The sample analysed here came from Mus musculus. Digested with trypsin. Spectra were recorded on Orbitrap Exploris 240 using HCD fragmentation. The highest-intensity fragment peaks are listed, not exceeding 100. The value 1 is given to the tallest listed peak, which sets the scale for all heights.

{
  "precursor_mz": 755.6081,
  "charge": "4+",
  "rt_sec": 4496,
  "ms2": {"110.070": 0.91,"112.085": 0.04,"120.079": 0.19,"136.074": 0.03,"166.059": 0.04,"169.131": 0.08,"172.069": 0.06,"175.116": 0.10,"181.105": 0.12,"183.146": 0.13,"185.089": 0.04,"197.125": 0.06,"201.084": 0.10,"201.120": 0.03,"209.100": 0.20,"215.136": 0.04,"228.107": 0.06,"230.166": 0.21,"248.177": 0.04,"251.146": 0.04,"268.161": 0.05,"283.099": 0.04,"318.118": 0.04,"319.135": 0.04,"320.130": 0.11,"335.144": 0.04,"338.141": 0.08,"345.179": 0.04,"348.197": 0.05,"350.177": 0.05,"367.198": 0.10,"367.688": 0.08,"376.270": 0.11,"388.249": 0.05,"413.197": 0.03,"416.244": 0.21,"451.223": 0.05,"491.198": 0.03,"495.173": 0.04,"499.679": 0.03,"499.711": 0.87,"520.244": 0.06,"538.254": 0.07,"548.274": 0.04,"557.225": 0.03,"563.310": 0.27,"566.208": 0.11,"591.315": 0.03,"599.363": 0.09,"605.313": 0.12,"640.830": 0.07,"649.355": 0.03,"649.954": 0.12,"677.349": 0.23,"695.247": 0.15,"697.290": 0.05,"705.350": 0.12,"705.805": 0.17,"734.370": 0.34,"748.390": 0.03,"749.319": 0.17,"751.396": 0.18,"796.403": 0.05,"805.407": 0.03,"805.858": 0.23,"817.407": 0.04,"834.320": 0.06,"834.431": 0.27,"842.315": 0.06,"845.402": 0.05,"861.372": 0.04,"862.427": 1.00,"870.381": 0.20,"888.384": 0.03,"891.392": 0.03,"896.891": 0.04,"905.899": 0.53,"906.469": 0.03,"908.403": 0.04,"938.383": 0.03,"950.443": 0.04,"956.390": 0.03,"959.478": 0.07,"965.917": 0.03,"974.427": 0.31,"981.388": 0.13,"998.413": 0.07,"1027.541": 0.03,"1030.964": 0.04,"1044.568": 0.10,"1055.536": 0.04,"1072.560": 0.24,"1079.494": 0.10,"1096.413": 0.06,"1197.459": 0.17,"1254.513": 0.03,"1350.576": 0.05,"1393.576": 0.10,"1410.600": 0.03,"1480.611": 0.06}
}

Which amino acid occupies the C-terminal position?
R, that is, arginine.

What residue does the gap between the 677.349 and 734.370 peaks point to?
The peaks are 57.021 apart, matching glycine (G) with residue mass 57.021.

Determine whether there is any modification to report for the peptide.
Yes, modified as follows: a TMT 6/10/11-plex tag on the N-terminus, carbamidomethylation on C21 and carbamidomethylation on C22.

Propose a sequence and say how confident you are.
{"[+229.1629]-WFNGQPIHAELSPVTDFREAC[+57.0215]C[+57.0215]R": 0.99}

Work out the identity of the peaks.
y1 +R = 175.116, y2 +C[+57.0215] = 335.144, y3 +C[+57.0215] = 495.173, y4 +A = 566.208, y5 +E = 695.247, y7 +FR = 998.413, y7^2+ = 499.711, y8^2+ +D = 557.225, y11 +PVT = 1410.600, y11^2+ = 705.805, y12^2+ +S = 749.319, y13^2+ +L = 805.858, y14^2+ +E = 870.381, y15^2+ +A = 905.899, y16^2+ +H = 974.427, y16^3+ = 649.954, y17^2+ +I = 1030.964, y18^2+ +P = 1079.494, b1 +[+229.1629]-W = 416.244, b2 +F = 563.310, b3 +N = 677.349, b4 +G = 734.370, b5 +Q = 862.427, b6 +P = 959.478, b7 +I = 1072.560, b8^2+ +H = 605.313, b9^2+ +A = 640.830, b10^2+ +E = 705.350, b12^2+ +LS = 805.407, y2-NH3 = 318.118, y6-NH3 = 834.320, y7-NH3 = 981.388, y7-NH3^2+ = 491.198, y8-NH3 = 1096.413, y9-NH3 = 1197.459, y11-NH3 = 1393.576, y11-NH3^2+ = 697.290, y12-NH3 = 1480.611, y14-H2O^2+ = 861.372, y15-H2O^2+ = 896.891, y16-NH3^2+ = 965.917, b5-NH3 = 845.402, b7-NH3 = 1055.536, b12-H2O^2+ = 796.403, a1 = 388.249, a3 = 649.355, a5 = 834.431, a7 = 1044.568, internal PV-CO = 169.131, internal NG = 172.069, internal HA-CO = 181.105, internal SP = 185.089, internal PV = 197.125, internal AE = 201.084, internal LS = 201.120, internal HA = 209.100, internal IH = 251.146, internal FNG = 319.135, internal HAE-H2O = 320.130, internal HAE = 338.141, internal PIH = 348.197, internal PVTD = 413.197, internal IHAE = 451.223, internal TDFR = 520.244, internal PIHAE = 548.274, immonium H = 110.070, immonium R-NH3 = 112.085, immonium F = 120.079, cleaved tag = 230.166

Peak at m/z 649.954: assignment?
It is y16^3+ at m/z 649.954: the last 16 residues (HAELSPVTDFREACCR), charge 3+.

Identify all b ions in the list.
b1, b2, b3, b4, b5, b6, b7, b8, b9, b10 and b12.

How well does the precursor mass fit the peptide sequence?
Compared with the calculated m/z (755.6181), the error amounts to -13.2 ppm.